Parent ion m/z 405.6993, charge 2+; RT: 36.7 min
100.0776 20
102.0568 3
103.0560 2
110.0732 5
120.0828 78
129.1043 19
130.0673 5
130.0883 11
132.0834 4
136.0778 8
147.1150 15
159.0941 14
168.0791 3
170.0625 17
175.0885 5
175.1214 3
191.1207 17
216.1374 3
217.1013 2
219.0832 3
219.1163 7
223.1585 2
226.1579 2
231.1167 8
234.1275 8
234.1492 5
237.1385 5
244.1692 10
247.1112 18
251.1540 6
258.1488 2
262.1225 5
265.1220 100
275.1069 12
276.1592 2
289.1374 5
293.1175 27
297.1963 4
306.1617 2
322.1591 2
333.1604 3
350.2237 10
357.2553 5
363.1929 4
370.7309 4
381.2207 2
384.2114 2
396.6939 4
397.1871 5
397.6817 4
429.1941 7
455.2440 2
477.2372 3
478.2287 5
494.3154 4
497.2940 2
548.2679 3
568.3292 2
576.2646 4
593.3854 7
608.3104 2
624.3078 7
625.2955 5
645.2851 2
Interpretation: [-17.0265]-QGFNFSK (0.90)
Modified residues: cyclisation to pyroglutamate on the N-terminus
Elemental formula: C38H51N9O11
Calculated monoisotopic mass: 809.3708 Da
Explained intensity: 25%
Backbone bonds with an ion: 3 of 6
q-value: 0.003
Observed mass: 809.384 Da
Stretches of unproven order: Q1-N4
Ion assignments:
100.0776 20 <n/a>
102.0568 3 <n/a>
103.0560 2 <n/a>
110.0732 5 <n/a>
120.0828 78 <immonium F>
129.1043 19 <n/a>
130.0673 5 <n/a>
130.0883 11 <y1-NH3>
132.0834 4 <n/a>
136.0778 8 <n/a>
147.1150 15 <y1>
159.0941 14 <n/a>
168.0791 3 <n/a>
170.0625 17 <n/a>
175.0885 5 <n/a>
175.1214 3 <n/a>
191.1207 17 <n/a>
216.1374 3 <y2-H2O>
217.1013 2 <n/a>
219.0832 3 <n/a>
219.1163 7 <n/a>
223.1585 2 <n/a>
226.1579 2 <n/a>
231.1167 8 <n/a>
234.1275 8 <n/a>
234.1492 5 <y2>
237.1385 5 <n/a>
244.1692 10 <n/a>
247.1112 18 <n/a>
251.1540 6 <n/a>
258.1488 2 <n/a>
262.1225 5 <n/a>
265.1220 100 <n/a>
275.1069 12 <n/a>
276.1592 2 <n/a>
289.1374 5 <n/a>
293.1175 27 <n/a>
297.1963 4 <n/a>
306.1617 2 <n/a>
322.1591 2 <n/a>
333.1604 3 <n/a>
350.2237 10 <n/a>
357.2553 5 <n/a>
363.1929 4 <n/a>
370.7309 4 <n/a>
381.2207 2 <y3>
384.2114 2 <n/a>
396.6939 4 <precursor-H2O++>
397.1871 5 <precursor-NH3++>
397.6817 4 <n/a>
429.1941 7 <n/a>
455.2440 2 <n/a>
477.2372 3 <y4-H2O>
478.2287 5 <y4-NH3>
494.3154 4 <n/a>
497.2940 2 <n/a>
548.2679 3 <n/a>
568.3292 2 <n/a>
576.2646 4 <n/a>
593.3854 7 <n/a>
608.3104 2 <n/a>
624.3078 7 <y5-H2O>
625.2955 5 <y5-NH3>
645.2851 2 <n/a>

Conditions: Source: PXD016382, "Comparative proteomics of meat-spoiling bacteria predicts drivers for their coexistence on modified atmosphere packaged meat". The sample: material: bacterial cells; medium: meat simulation medium; time: exponential growth phase. Proteolysis: trypsin. Instrument: Q Exactive HF-X, HCD.